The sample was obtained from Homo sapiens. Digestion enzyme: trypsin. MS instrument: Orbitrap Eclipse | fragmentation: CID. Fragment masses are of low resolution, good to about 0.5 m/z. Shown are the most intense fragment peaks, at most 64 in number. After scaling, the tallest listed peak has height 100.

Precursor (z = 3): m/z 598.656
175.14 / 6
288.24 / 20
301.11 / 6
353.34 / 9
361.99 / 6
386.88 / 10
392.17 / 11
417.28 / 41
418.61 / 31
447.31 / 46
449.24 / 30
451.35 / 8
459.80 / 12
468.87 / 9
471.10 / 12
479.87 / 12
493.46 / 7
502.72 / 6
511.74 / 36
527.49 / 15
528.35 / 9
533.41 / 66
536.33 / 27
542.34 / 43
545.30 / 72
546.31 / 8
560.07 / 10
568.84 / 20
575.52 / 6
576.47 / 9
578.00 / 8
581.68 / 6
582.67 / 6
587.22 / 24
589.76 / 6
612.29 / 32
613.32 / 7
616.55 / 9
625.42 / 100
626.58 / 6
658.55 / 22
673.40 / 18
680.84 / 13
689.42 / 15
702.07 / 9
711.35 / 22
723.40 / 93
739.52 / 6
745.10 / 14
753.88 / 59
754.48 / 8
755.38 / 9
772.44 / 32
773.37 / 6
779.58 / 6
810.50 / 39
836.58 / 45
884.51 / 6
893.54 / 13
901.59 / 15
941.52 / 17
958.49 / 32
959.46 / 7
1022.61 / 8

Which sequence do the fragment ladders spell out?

The precursor at m/z 598.656, charge 3+, has a neutral mass of 1792.946 Da.

y series, read from the C-terminus, starting from water plus a proton (19.018):
y1 175.14: +156.12 = R
y2 288.24: +113.10 = L/I
y3 417.28: +129.04 = E
y4 545.30: +128.02 = Q
y5 658.55: +113.25 = L/I
y6 772.44: +113.89 = N
y7 901.59: +129.15 = E
y8 958.49: +56.90 = G
MH+ minus the last y ion: 835.46 = a gap that could be K(+304.21) + V, after taking off the terminal +304.21

b ladder as read from the N-terminus, with a proton (1.007) as the base:
b1 392.17: +391.16 = S with the terminal +304.21
b2 493.46: +101.29 = T
b4 723.40: +229.94 = a gap that could be D + D, or E + T, or M + V
b5 836.58: +113.18 = L/I
b6 893.54: +56.96 = G
b7 1022.61: +129.07 = E

What the steps support is (+304.21)-ST[229.94]LGENLQELR; they leave the rest open. Mass does not tell L from I, so L stands for either.

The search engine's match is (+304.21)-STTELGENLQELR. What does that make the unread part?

229.94 Da is TE, whose residues add up to 230.090.
Calculated mass 1792.949 Da; observed 1792.946 Da.

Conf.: 99%
Annotation: {"y1+": 175.14, "y2+": 288.24, "y6++": 386.88, "b1+": 392.17, "y3+": 417.28, "b6++": 447.31, "y7++": 451.35, "y8++": 479.87, "b2+": 493.46, "b7-H2O++": 502.72, "b7++": 511.74, "y9-H2O++": 527.49, "y9++": 536.33, "y4+": 545.30, "y4+ iso1": 546.31, "b8++": 568.84, "b9-H2O++": 616.55, "b9++": 625.42, "y5+": 658.55, "b10++": 689.42, "y12++": 702.07, "b4+": 723.40, "b11-H2O++": 745.10, "b11++": 753.88, "y6-NH3+": 755.38, "y6+": 772.44, "y6+ iso1": 773.37, "b12++": 810.50, "b5+": 836.58, "y7-NH3+": 884.51, "b6+": 893.54, "y7+": 901.59, "y8-NH3+": 941.52, "y8+": 958.49, "y8+ iso1": 959.46, "b7+": 1022.61}